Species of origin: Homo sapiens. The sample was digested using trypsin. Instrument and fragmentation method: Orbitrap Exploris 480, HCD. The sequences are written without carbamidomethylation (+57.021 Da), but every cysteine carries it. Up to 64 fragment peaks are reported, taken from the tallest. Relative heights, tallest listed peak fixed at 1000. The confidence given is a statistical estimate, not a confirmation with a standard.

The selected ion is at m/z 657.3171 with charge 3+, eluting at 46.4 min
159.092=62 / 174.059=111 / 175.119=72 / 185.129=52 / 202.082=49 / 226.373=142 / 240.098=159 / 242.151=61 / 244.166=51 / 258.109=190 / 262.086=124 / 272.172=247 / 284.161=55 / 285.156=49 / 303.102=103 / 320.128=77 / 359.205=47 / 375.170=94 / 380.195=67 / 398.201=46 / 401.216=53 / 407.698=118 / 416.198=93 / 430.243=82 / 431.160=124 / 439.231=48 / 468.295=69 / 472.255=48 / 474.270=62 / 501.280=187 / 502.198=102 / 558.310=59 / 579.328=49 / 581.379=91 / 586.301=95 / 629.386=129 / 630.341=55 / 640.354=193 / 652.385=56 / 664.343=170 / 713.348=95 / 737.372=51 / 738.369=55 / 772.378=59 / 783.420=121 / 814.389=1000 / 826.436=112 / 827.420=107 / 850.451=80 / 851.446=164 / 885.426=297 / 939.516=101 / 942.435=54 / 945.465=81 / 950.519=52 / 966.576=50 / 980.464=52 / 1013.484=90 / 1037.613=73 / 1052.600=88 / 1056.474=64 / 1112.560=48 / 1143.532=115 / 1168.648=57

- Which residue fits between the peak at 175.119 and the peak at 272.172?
  The separation is 97.053, consistent with proline (P) at residue mass 97.053.

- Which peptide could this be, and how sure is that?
  1) RLPTPSMMNDYYAASPR [99%]

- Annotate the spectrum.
  175.12 y1
272.17 y2
359.21 y3
430.24 y4
468.30 b4
501.28 y5
652.39 b6
664.34 y6
783.42 b7
942.44 y8
1056.47 y9
1143.53 b10

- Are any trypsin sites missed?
  Count: 1. Location: after R1.